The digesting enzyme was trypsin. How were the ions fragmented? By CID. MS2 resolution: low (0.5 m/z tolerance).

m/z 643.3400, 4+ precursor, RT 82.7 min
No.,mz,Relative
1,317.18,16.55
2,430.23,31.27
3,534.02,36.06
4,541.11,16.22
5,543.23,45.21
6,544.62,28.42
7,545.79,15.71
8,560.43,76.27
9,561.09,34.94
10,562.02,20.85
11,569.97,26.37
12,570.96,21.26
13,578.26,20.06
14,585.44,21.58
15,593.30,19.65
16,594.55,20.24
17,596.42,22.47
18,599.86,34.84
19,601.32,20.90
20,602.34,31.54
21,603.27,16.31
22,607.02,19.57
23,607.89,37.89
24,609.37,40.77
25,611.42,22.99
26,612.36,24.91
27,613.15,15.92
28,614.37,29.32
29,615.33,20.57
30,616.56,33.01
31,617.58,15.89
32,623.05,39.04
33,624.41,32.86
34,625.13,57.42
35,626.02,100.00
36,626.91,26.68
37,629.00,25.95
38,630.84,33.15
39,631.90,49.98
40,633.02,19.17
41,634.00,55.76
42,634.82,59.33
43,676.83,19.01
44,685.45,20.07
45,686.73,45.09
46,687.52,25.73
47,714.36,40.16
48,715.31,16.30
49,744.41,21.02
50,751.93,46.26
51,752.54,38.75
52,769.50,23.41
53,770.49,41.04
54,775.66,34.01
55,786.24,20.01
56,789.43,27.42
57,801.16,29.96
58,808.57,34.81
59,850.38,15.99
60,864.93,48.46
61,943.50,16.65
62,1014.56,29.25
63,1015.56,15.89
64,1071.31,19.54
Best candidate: LAALTPGFAGADIANVC[Carbamidomethyl]NEAALIAAR
Chance of being right: 90%
Share of listed intensity explained: 22%
Interpreted peaks: y3 +AAR = 317.18, y4 +I = 430.23, y5 +L = 543.23, y6 +A = 614.37, y7 +A = 685.45, y11^2+ = 594.55, y13^2+ +AN = 686.73, y15^2+ +DI = 801.16, y17^2+ +GA = 864.93, b7 = 624.41, b13^2+ = 599.86, b19^2+ = 943.50, b21^2+ +AA = 1014.56, b22^2+ +L = 1071.31, y6-H2O or a7 = 596.42